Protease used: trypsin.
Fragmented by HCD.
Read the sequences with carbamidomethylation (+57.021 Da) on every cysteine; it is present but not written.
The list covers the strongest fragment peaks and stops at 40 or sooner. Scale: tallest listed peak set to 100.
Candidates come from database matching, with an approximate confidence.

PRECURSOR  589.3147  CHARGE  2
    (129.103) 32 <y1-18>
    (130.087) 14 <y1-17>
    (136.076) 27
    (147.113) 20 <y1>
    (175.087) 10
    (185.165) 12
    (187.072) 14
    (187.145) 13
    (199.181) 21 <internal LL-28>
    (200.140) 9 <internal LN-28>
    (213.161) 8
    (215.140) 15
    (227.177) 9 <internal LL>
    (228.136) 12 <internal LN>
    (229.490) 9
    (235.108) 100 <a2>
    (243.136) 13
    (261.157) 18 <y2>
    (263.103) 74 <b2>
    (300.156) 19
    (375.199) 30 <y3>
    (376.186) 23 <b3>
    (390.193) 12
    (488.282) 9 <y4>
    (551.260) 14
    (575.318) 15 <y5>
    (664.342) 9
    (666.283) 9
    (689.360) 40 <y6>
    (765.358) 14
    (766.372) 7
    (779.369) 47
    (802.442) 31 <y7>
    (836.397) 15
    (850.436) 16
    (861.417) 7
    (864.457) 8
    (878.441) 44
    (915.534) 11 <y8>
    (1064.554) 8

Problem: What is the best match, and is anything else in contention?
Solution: DFLLNSINNK (confidence 99%)

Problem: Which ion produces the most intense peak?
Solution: That peak, m/z 235.108, is a2: the first 2 residues (DF), charge 1+, minus CO.